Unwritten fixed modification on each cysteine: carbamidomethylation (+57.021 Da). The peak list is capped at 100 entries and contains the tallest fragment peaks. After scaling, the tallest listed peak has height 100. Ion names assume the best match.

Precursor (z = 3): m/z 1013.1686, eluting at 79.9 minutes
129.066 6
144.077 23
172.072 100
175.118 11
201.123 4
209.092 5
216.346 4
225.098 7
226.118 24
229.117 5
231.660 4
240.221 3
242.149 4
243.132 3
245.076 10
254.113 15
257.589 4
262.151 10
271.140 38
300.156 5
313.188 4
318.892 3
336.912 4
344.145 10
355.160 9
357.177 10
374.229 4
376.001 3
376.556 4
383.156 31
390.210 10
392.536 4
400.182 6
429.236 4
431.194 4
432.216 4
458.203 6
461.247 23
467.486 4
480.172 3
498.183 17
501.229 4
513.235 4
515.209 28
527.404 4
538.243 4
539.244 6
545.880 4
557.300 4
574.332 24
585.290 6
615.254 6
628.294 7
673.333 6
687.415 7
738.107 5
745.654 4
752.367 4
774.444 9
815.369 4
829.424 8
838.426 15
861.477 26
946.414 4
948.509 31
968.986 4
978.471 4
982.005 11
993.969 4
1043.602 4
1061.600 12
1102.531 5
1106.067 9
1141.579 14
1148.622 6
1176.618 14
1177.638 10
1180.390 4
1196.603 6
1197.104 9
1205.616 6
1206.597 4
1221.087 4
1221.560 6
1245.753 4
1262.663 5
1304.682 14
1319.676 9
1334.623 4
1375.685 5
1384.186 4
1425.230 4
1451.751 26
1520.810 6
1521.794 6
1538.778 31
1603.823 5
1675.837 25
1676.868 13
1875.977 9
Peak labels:
175.118	y1
262.151	y2
390.210	y3
461.247	y4
574.332	y5
687.415	y6
774.444	y7
861.477	y8
948.509	y9
1061.600	y10
1176.618	y11
1304.682	y12
1451.751	y13
1538.778	y14
1675.837	y15
838.426	y15++
1875.977	y17
982.005	y18++
1106.067	y20++
1141.579	y21++
1205.616	y22++
1319.676	y24++
1384.186	y25++
172.072	b1
271.140	b2
400.182	b3
515.209	b4
628.294	b5
557.300	y5-NH3
1043.602	y10-H2O
829.424	y15-H2O++
1196.603	y22-H2O++
1197.104	y22-NH3++
1375.685	y25-NH3++
254.113	b2-NH3
383.156	b3-NH3
498.183	b4-NH3
144.077	a1
201.123	int SI
225.098	int HS
229.117	int VE
242.149	int LQ
245.076	int ED
313.188	int LQA
344.145	int VED
357.177	int DLQ
Proposed sequence: (carb)-QVEDLQATFSSIHSFQDLSSSILAQSR (99%)
Modifications: carbamylation on the N-terminus
Precursor error: +1.7 ppm
Explained intensity: 72%
Taxon: Homo sapiens

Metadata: The sample material stems from Homo sapiens. Sample conditions: clinical group: histologically normal; time: adult; material: monocytes; extract: basic reversed-phase peptide fractionation; method: basic reversed-phase fractionation, LTQ Orbitrap Elite; fraction: 03. Proteins were cut into peptides with trypsin. Note that fragmentation was by HCD.